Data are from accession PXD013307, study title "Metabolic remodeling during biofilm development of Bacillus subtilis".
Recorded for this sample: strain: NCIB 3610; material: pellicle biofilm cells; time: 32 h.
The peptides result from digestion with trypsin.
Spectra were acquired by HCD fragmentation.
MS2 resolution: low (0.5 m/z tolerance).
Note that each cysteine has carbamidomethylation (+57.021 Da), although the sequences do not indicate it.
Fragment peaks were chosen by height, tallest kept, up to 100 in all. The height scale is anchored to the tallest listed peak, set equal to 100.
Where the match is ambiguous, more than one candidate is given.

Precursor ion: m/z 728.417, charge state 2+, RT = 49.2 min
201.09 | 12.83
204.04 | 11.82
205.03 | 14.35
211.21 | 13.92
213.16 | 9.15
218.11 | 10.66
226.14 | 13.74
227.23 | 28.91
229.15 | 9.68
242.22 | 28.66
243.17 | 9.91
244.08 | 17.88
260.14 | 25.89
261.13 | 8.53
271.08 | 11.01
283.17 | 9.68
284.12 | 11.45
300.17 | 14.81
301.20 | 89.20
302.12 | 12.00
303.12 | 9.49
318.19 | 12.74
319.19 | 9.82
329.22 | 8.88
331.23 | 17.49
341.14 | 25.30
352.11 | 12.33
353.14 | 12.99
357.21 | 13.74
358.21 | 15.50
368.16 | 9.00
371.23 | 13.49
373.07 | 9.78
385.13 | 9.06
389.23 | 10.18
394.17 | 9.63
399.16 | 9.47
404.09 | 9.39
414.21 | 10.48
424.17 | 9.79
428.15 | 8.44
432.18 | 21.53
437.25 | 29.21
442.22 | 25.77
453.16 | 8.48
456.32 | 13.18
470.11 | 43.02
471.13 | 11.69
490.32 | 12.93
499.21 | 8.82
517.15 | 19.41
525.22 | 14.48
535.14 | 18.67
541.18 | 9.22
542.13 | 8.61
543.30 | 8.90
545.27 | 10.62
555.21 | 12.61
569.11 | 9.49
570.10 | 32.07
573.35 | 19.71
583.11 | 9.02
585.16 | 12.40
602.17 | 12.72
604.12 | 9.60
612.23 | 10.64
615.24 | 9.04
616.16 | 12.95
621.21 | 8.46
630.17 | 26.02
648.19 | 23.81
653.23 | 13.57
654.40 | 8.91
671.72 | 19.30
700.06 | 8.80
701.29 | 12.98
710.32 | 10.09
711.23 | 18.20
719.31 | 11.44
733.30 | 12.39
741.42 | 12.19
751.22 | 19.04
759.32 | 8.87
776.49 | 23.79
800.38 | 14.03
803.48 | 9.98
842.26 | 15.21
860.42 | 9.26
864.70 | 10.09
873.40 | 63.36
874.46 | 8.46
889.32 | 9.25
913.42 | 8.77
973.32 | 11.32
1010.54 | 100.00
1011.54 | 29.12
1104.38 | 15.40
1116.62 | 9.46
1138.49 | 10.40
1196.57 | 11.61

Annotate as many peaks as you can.
205.03 → b2
242.22 → y2-18
260.14 → y2
300.17 → b3-18
318.19 → b3
389.23 → y3
490.32 → y4
543.30 → b5
570.10 → y9^2
653.23 → y5
800.38 → y6
803.48 → b7
913.42 → y7
1010.54 → y8
1011.54 → y8+i
1138.49 → y9
1196.57 → b10

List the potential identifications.
1. FGIKPLFYTELK	0.99